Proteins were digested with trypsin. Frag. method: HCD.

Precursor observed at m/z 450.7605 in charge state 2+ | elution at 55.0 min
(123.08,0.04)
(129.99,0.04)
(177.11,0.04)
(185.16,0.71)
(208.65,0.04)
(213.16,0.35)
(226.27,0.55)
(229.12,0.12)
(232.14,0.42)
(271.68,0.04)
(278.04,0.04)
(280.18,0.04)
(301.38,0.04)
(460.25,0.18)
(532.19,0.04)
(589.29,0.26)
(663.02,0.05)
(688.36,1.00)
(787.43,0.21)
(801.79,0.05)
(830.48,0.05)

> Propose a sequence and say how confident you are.
  IVVELN(deam)GR 99%

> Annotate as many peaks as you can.
232.14 y2 +GR; 460.25 y4 +LN(deam); 589.29 y5 +E; 688.36 y6 +V; 787.43 y7 +V; 213.16 b2 +IV; 185.16 a2; 229.12 internal VE

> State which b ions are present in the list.
b2.

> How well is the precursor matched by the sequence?
Theoretical m/z 450.7611; mass error -1.3 ppm.